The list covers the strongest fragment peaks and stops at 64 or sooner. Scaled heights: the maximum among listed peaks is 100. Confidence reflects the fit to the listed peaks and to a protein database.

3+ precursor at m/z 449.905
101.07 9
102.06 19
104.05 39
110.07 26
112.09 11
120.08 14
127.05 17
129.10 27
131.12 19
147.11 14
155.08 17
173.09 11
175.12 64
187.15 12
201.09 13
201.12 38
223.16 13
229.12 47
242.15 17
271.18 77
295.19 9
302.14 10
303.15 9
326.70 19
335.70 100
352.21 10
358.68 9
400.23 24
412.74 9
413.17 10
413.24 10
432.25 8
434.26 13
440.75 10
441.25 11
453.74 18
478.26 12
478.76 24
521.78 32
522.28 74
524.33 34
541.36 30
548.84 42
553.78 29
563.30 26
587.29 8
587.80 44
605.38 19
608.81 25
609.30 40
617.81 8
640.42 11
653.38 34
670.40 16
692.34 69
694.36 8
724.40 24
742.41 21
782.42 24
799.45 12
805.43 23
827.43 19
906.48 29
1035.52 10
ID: IQAETIEEMRK - 99%
Molecular formula: C56H98N16O20S | Monoisotopic mass: 1346.6864 Da | From protein: Leucine--tRNA ligase (leuS, Q6LZD2) | Observed mass: 1346.693 Da | Order not shown by the fragments: M9-R10
Matched peaks:
101.07 9 imm Q
102.06 19 imm E
104.05 39 imm M
110.07 26 unknown
112.09 11 imm R-NH3
120.08 14 unknown
127.05 17 unknown
129.10 27 y(1)-H2O
131.12 19 unknown
147.11 14 y(1)
155.08 17 unknown
173.09 11 unknown
175.12 64 unknown
187.15 12 unknown
201.09 13 unknown
201.12 38 unknown
223.16 13 unknown
229.12 47 unknown
242.15 17 b(2)
271.18 77 unknown
295.19 9 unknown
302.14 10 int(AET)
303.15 9 unknown
326.70 19 unknown
335.70 100 unknown
352.21 10 unknown
358.68 9 unknown
400.23 24 unknown
412.74 9 unknown
413.17 10 unknown
413.24 10 unknown
432.25 8 unknown
434.26 13 y(3)
440.75 10 unknown
441.25 11 unknown
453.74 18 y(7)^2
478.26 12 unknown
478.76 24 unknown
521.78 32 unknown
522.28 74 unknown
524.33 34 unknown
541.36 30 unknown
548.84 42 unknown
553.78 29 y(9)^2
563.30 26 y(4)
587.29 8 unknown
587.80 44 unknown
605.38 19 unknown
608.81 25 y(10)-H2O^2
609.30 40 y(10)-NH3^2
617.81 8 y(10)^2
640.42 11 unknown
653.38 34 unknown
670.40 16 unknown
692.34 69 y(5)
694.36 8 unknown
724.40 24 unknown
742.41 21 unknown
782.42 24 unknown
799.45 12 unknown
805.43 23 y(6)
827.43 19 unknown
906.48 29 y(7)
1035.52 10 y(8)

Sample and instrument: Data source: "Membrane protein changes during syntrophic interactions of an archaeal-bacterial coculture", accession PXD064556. Species in the dataset: Nitratidesulfovibrio vulgaris str. Hildenborough and Methanococcus maripaludis S2. Experimental condition: material: whole cells; medium: CCMA medium, anaerobic, 37 °C; time: stationary phase. For digestion, trypsin was used. Mass spectrometer: Orbitrap Exploris 480. Fragmentation method: HCD.